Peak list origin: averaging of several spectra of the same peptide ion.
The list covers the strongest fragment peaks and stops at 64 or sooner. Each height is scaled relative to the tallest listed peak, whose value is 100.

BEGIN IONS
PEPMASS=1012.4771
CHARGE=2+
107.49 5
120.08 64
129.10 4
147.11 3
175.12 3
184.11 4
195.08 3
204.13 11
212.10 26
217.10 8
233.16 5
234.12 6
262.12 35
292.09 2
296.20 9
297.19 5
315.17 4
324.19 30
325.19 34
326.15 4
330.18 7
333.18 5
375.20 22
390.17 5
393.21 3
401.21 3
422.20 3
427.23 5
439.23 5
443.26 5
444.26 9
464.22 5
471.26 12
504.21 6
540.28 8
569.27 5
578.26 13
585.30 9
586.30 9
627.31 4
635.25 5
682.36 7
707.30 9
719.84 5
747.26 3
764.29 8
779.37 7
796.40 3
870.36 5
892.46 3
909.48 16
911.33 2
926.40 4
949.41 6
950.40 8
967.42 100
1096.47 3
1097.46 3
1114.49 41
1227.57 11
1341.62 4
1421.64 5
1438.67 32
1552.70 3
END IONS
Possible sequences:
1. Q(-17.03)VIFN(+0.98)PNLFPYENMEGK (prob. 0.99)
PTMs: cyclisation to pyroglutamate on Q1 and deamidation on N5 | Chemical formula: C94H134N20O28S | Theoretical neutral mass: 2022.9397 Da | Explained intensity: 74% | Source protein: UPF0227 protein YcfP (ycfP, P0A8E1) | Protein's organism: Escherichia coli | Stretches of unproven order: Q1-I3
Annotated peaks: imm. F (120.08); y1-H2O (129.10); y1 (147.11); internal PN-CO (184.11); y2 (204.13); internal PN (212.10); a3 (296.20); y3-H2O (315.17); b3 (324.19); internal PNL (325.19); y3 (333.18); internal NLF (375.20); internal PYE (390.17); a4 (443.26); y4 (464.22); b4 (471.26); internal PYEN (504.21); y5 (578.26); internal PYENM (635.25); y6 (707.30); y12^2 (719.84); internal PYENME (764.29); b7-H2O (779.37); y7 (870.36); b8-H2O (892.46); y8-H2O (949.41); y8-NH3 (950.40); y8 (967.42); y9-H2O (1096.47); y9-NH3 (1097.46); y9 (1114.49); y10 (1227.57); y11 (1341.62); y12-NH3 (1421.64); y12 (1438.67)

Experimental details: The biological source of the sample is Escherichia coli. Fragmentation method: HCD.